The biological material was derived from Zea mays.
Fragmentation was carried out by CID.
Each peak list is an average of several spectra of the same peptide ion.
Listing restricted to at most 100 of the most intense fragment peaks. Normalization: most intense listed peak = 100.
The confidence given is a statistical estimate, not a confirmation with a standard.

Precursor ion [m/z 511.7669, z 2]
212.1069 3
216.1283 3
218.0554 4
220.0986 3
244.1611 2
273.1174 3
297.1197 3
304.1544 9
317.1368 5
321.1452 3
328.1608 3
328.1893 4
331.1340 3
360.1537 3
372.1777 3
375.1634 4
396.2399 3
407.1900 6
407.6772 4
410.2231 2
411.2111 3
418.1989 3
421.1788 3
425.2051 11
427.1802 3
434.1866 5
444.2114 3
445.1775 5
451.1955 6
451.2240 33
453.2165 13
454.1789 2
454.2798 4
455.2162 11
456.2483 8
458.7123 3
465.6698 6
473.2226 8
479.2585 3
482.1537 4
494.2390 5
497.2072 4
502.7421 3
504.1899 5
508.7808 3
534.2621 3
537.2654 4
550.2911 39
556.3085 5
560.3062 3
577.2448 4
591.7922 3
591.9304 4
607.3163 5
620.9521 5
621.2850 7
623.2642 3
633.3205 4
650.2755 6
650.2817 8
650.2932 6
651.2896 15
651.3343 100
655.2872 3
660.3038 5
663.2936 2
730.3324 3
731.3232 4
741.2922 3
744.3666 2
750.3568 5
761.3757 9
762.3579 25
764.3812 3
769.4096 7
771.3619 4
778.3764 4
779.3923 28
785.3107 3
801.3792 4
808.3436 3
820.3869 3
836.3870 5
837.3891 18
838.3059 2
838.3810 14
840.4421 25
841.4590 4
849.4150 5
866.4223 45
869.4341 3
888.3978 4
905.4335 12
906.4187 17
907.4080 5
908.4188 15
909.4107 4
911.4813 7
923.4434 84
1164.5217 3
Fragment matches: 304.15 = y(2) +ER; 451.22 = y(3) +F; 550.29 = y(4) +V; 651.33 = y(5) +T; 779.39 = y(6) +Q; 866.42 = y(7) +S; 923.44 = y(8) +G; 372.18 = b(4); 473.22 = b(5) +T; 434.19 = y(3)-NH3; 633.32 = y(5)-H2O; 761.38 = y(6)-H2O; 762.36 = y(6)-NH3; 425.21 = y(7)-NH3++; 905.43 = y(8)-H2O; 906.42 = y(8)-NH3; 453.22 = y(8)-H2O++; 455.22 = b(5)-H2O; 216.13 = a(3); 502.74 = p-H2O++; 273.12 = GSQ internal; 317.14 = SQT internal; 907.41 = y(8)-NH3 13C
Call: VGSQTVFER (almost certain)
PTMs: none | Order not fixed by the main ion series: E8-R9